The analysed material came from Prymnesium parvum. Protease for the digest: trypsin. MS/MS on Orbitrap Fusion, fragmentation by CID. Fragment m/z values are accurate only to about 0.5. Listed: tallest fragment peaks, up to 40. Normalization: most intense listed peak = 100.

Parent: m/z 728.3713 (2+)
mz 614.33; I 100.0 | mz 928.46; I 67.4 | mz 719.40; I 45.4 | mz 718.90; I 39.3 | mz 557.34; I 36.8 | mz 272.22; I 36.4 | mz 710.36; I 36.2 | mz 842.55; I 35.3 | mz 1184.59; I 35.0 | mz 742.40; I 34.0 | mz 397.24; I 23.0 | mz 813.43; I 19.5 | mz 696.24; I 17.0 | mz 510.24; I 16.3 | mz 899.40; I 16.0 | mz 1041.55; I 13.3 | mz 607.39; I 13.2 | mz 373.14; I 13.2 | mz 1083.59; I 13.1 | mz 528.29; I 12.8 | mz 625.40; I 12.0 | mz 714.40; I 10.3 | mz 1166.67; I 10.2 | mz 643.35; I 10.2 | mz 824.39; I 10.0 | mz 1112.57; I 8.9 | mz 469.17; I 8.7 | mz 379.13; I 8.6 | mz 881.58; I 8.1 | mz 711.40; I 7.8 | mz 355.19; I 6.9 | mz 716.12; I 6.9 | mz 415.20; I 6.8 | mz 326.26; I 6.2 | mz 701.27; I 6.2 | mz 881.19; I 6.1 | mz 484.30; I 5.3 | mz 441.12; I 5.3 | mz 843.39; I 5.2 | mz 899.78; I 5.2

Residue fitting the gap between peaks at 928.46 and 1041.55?
The observed gap, 113.09, agrees with the residue mass of leucine or isoleucine (L/I), 113.08.

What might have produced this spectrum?
ELTALDAQGPSTPR (99%)

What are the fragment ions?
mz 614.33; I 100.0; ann y6 | mz 928.46; I 67.4; ann y9 | mz 719.40; I 45.4; ann parent-H2O(2+) | mz 718.90; I 39.3; ann ? | mz 557.34; I 36.8; ann y5 | mz 272.22; I 36.4; ann y2 | mz 710.36; I 36.2; ann ? | mz 842.55; I 35.3; ann b8 | mz 1184.59; I 35.0; ann b12 | mz 742.40; I 34.0; ann y7 | mz 397.24; I 23.0; ann b4-H2O | mz 813.43; I 19.5; ann y8 | mz 696.24; I 17.0; ann ? | mz 510.24; I 16.3; ann b5-H2O | mz 899.40; I 16.0; ann b9 | mz 1041.55; I 13.3; ann y10 | mz 607.39; I 13.2; ann y12(2+) | mz 373.14; I 13.2; ann y3 | mz 1083.59; I 13.1; ann b11 | mz 528.29; I 12.8; ann b5 | mz 625.40; I 12.0; ann b6-H2O | mz 714.40; I 10.3; ann b7 | mz 1166.67; I 10.2; ann b12-H2O | mz 643.35; I 10.2; ann b6 | mz 824.39; I 10.0; ann b8-H2O | mz 1112.57; I 8.9; ann y11 | mz 469.17; I 8.7; ann ? | mz 379.13; I 8.6; ann ? | mz 881.58; I 8.1; ann b9-H2O | mz 711.40; I 7.8; ann ? | mz 355.19; I 6.9; ann y3-H2O | mz 716.12; I 6.9; ann ? | mz 415.20; I 6.8; ann b4 | mz 326.26; I 6.2; ann b3-H2O | mz 701.27; I 6.2; ann ? | mz 881.19; I 6.1; ann ? | mz 484.30; I 5.3; ann ? | mz 441.12; I 5.3; ann ? | mz 843.39; I 5.2; ann b8+i | mz 899.78; I 5.2; ann ?

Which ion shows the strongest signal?
The ion y6 accounts for m/z 614.33: the last 6 residues (GPSTPR), charge 1+.